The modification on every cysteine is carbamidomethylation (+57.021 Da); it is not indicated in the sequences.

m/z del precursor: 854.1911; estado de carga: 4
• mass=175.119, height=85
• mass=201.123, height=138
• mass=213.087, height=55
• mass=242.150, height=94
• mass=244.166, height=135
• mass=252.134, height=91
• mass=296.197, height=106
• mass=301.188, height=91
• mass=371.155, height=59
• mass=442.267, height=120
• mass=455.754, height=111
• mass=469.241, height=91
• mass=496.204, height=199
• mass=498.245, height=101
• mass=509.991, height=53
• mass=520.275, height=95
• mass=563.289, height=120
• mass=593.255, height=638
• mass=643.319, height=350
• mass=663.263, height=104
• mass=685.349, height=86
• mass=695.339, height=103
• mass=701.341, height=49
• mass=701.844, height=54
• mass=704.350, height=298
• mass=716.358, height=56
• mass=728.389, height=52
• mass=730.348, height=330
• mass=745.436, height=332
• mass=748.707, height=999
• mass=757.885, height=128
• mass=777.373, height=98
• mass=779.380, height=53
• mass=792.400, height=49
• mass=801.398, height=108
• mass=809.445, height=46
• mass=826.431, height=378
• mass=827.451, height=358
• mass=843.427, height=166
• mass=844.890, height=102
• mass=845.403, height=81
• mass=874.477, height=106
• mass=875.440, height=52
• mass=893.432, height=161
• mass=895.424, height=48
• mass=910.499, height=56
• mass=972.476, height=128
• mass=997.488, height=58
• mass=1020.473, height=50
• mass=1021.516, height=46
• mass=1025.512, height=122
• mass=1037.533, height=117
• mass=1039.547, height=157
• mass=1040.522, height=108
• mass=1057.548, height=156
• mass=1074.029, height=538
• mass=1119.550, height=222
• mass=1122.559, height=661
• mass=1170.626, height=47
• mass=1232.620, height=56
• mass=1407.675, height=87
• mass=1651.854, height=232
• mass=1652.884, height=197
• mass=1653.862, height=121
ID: ISLQGTQVTELPPGPEDPGKHLFEISPGGAGER
Confidence: confident, 99%
Alternative assignments: -
Modifications: none | Calculated mass: 3412.7263 Da | Precursor mass error: +2.6 ppm | Share of listed intensity explained: 68% | Order not shown by the fragments: I1-S2, L3-Q4, G5-Q7, T9-E10, G14-D17, P18-K20, P27-G31
Ion assignments:
| m/z | ion |
|---|---|
| 748.71 | y22^3 |
| 1122.56 | y22^2 |
| 593.26 | internal PPGPED |
| 1074.03 | y21^2 |
| 826.43 | y16^2 |
| 827.45 | b8 |
| 643.32 | y7 |
| 730.35 | y8 |
| 1651.85 | y16 |
| 1119.55 | y11 |
| 496.20 | internal PGPED |
| 843.43 | y9 |
| 1039.55 | b10-H2O |
| 1057.55 | b10 |
| 201.12 | b2 |
| 972.48 | y10 |
| 1025.51 | y20^2 |
| 442.27 | b4 |
| 1037.53 | b31^3 |
| 1040.52 | b10-NH3 |
| 296.20 | b3-H2O |
| 242.15 | internal LQ |
| 252.13 | internal PPG |
| 685.35 | y13^2 |
| 175.12 | y1 |
| 910.50 | b9-H2O |
| 716.36 | y21^3 |
| 1232.62 | y12 |
| 213.09 | internal DP |
| 728.39 | b7 |
| 875.44 | y17-NH3^2 |
| 1170.63 | b11 |
| 809.45 | b8-H2O |

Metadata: Material from Homo sapiens was analysed. Fragmented by HCD.